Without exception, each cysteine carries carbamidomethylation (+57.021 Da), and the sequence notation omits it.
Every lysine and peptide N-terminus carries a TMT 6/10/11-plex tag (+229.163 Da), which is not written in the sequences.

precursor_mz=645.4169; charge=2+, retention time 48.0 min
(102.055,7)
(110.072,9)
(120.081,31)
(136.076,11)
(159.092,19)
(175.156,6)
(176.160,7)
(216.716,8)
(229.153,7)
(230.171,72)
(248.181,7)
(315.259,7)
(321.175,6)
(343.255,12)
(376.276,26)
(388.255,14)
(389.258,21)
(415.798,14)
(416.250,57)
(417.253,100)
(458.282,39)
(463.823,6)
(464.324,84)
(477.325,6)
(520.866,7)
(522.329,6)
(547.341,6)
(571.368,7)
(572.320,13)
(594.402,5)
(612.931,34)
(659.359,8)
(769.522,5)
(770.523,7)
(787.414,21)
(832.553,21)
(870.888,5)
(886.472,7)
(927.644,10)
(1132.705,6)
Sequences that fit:
1) LDPVLFK | 0.85
PTMs: only the fixed ones; Elemental formula: C57[13C]8H106N10[15N]2O14; Mass error: +2.5 ppm; Explained intensity: 28%; Backbone bonds with an ion: 3 of 6; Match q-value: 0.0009; Measured neutral mass: 1288.819 Da; Order not shown by the fragments: P3-F6
Labelled peaks: y1 = 376.276; y5 = 832.553; b1 = 343.255; b2 = 458.282; a1 = 315.259; imm F = 120.081; intact tag = 230.171

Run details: Organism: Rattus norvegicus. Sample conditions: material: adenohypophysis; multiplexed conditions: negative control and GnRH (gonadorelin) treated. The peptides come from proteins digested with trypsin. Recorded with HCD fragmentation (instrument: Q Exactive HF).